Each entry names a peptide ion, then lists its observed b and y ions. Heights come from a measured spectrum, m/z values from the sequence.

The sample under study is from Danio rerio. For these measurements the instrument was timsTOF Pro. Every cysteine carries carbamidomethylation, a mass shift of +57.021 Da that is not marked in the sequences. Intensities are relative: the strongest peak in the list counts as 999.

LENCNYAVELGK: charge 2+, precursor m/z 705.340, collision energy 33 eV
204.134; 467 y2
243.134; 275 b2
317.218; 281 y3
357.177; 317 b3
446.261; 999 y4
517.208; 401 b4
545.329; 161 y5
616.366; 550 y6
631.250; 209 b5
779.430; 449 y7
794.314; 72 b6
865.351; 60 b7
893.473; 269 y8
964.419; 263 b8
1053.503; 317 y9
1093.462; 138 b9
1167.546; 317 y10

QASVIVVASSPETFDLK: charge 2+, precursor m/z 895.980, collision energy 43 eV
260.197; 571 y2
287.135; 410 b3
375.224; 178 y3
386.203; 518 b4
499.287; 660 b5
522.292; 696 y4
598.356; 375 b6
623.340; 357 y5
697.424; 535 b7
752.383; 446 y6
768.461; 321 b8
849.435; 410 y7
855.493; 321 b9
936.467; 357 y8
1023.499; 999 y9
1094.536; 945 y10
1193.605; 375 y11
1292.673; 624 y12
1416.737; 696 b14

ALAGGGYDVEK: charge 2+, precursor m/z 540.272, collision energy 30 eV
256.166; 171 b3
276.155; 322 y2
313.187; 410 b4
375.224; 274 y3
427.230; 62 b6
490.251; 253 y4
653.314; 294 y5
705.320; 192 b8
710.336; 370 y6
767.357; 424 y7
824.378; 999 y8
895.416; 459 y9

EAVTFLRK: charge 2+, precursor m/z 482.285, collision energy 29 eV
303.214; 84 y2
416.298; 95 y3
563.366; 256 y4
664.414; 999 y5
763.482; 285 y6
817.457; 37 b7
834.520; 33 y7

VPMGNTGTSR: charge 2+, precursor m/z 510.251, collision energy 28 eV
328.169; 241 b3
363.199; 161 y3
385.190; 410 b4
420.220; 196 y4
499.233; 580 b5
521.268; 98 y5
635.311; 375 y6
657.302; 357 b7
692.332; 999 y7
758.350; 500 b8
823.373; 705 y8
920.425; 125 y9

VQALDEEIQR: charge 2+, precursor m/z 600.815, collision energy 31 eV
228.134; 420 b2
299.171; 999 b3
303.178; 83 y2
412.255; 165 b4
416.262; 572 y3
527.282; 172 b5
545.304; 386 y4
656.325; 90 b6
674.347; 310 y5
789.374; 351 y6
902.458; 172 y7
973.495; 758 y8
1101.553; 296 y9